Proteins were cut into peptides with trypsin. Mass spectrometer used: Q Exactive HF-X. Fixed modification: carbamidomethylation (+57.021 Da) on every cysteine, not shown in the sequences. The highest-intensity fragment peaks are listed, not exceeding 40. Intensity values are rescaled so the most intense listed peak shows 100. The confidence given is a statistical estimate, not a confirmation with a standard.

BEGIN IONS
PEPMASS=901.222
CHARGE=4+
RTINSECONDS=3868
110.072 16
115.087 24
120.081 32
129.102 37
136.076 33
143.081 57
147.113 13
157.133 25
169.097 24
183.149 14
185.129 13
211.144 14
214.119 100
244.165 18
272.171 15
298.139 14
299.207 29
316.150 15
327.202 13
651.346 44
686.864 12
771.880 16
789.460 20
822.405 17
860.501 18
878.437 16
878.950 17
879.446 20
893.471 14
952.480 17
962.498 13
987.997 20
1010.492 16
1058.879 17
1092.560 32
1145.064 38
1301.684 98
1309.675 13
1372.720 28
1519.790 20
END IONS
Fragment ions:
b_3 214.119
y_11 1301.684
b_2 143.081
y_11^2+ 651.346
y_29^3+ 1092.560
Imm-F 120.081
a_4 299.207
y_12 1372.720
internal-AI-CO 157.133
internal-AP 169.097
a_2 115.087
y_6 789.460
y_13 1519.790
y_7 860.501
y_28^3+ 1058.879
Imm-H 110.072
y_2 272.171
internal-SDI 316.150
internal-LP-CO 183.149
internal-SDI-H2O 298.139
internal-LP 211.144
b_4 327.202
internal-AI 185.129
y_12^2+ 686.864
Hits:
1) AAAITSDILETLGRDGHFTLFAPTNEAFEKLPR, 0.90
Molecular formula: C162H253N43O50
Explained intensity: 69%
Bond coverage: 10 of 32
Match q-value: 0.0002